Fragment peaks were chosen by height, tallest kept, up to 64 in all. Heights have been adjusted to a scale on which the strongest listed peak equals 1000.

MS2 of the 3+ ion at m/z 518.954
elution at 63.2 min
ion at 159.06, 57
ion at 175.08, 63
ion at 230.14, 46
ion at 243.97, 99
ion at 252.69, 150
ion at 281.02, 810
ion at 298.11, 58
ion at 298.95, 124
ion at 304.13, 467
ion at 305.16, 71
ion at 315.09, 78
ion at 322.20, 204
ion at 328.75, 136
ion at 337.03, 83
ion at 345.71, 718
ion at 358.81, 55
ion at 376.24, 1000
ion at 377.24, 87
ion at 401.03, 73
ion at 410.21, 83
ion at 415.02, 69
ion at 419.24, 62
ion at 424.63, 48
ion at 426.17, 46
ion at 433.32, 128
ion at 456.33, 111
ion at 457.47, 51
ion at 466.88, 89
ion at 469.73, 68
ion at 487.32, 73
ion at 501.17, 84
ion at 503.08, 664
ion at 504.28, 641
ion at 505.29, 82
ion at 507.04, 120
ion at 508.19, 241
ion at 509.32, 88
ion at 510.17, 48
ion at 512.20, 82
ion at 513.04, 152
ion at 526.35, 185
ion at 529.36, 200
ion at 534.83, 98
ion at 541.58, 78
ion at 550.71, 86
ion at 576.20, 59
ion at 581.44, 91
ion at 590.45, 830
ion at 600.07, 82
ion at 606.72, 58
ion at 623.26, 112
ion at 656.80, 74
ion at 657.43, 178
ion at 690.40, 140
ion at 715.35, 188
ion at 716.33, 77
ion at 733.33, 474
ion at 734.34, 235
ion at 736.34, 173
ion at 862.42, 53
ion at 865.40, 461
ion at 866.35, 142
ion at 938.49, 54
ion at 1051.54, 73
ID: ISHGEVLEWQK[TMT6plex]
Certainty: very high
Modifications: a TMT 6/10/11-plex tag on K11
Calculated mass: 1553.8405 Da
Bonds covered: 5 of 10
From protein: Serrate RNA effector molecule homolog (SRRT, Q9BXP5)
Position in protein: 654-664
Residues the ladder does not order: I1-V6
Annotation:
ion at 159.06, 57 (W immonium)
ion at 175.08, 63 (unknown)
ion at 230.14, 46 (unknown)
ion at 243.97, 99 (unknown)
ion at 252.69, 150 (y2 2+)
ion at 281.02, 810 (unknown)
ion at 298.11, 58 (unknown)
ion at 298.95, 124 (unknown)
ion at 304.13, 467 (unknown)
ion at 305.16, 71 (unknown)
ion at 315.09, 78 (unknown)
ion at 322.20, 204 (unknown)
ion at 328.75, 136 (unknown)
ion at 337.03, 83 (unknown)
ion at 345.71, 718 (y3 2+)
ion at 358.81, 55 (unknown)
ion at 376.24, 1000 (y1)
ion at 377.24, 87 (y1 isotope)
ion at 401.03, 73 (unknown)
ion at 410.21, 83 (y4 2+)
ion at 415.02, 69 (unknown)
ion at 419.24, 62 (unknown)
ion at 424.63, 48 (unknown)
ion at 426.17, 46 (unknown)
ion at 433.32, 128 (b8 2+)
ion at 456.33, 111 (unknown)
ion at 457.47, 51 (unknown)
ion at 466.88, 89 (y5 2+)
ion at 469.73, 68 (unknown)
ion at 487.32, 73 (y2-NH3)
ion at 501.17, 84 (unknown)
ion at 503.08, 664 (unknown)
ion at 504.28, 641 (y2)
ion at 505.29, 82 (y2 isotope)
ion at 507.04, 120 (unknown)
ion at 508.19, 241 (unknown)
ion at 509.32, 88 (unknown)
ion at 510.17, 48 (unknown)
ion at 512.20, 82 (unknown)
ion at 513.04, 152 (precursor-H2O 3+)
ion at 526.35, 185 (b9 2+)
ion at 529.36, 200 (unknown)
ion at 534.83, 98 (unknown)
ion at 541.58, 78 (unknown)
ion at 550.71, 86 (unknown)
ion at 576.20, 59 (unknown)
ion at 581.44, 91 (unknown)
ion at 590.45, 830 (b10 2+)
ion at 600.07, 82 (unknown)
ion at 606.72, 58 (unknown)
ion at 623.26, 112 (b6)
ion at 656.80, 74 (unknown)
ion at 657.43, 178 (unknown)
ion at 690.40, 140 (y3)
ion at 715.35, 188 (unknown)
ion at 716.33, 77 (unknown)
ion at 733.33, 474 (unknown)
ion at 734.34, 235 (unknown)
ion at 736.34, 173 (b7)
ion at 862.42, 53 (unknown)
ion at 865.40, 461 (b8)
ion at 866.35, 142 (b8 isotope)
ion at 938.49, 54 (unknown)
ion at 1051.54, 73 (b9)

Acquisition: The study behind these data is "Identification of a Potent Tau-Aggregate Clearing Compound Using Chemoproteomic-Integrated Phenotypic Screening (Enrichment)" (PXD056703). Sample species: Homo sapiens. Chemoproteomic target identification for a tau-aggregate clearing compound: SH-SY5Y cells were treated with photoaffinity/alkyne probe compounds with or without excess competitor compound, and probe-labelled proteins were enriched and quantified by TMT multiplexing. The study aims to find the protein targets (e.g. ER thioredoxin-domain proteins) that mediate tau aggregate clearance. Sample details: strain: SH-SY5Y; material: cell lysate; extract: streptavidin enrichment of probe-labelled proteins. The protease used was trypsin. Fragmentation by CID; spectra measured on Orbitrap Fusion Lumos. Low-resolution MS/MS; allow 0.5 m/z on fragment masses.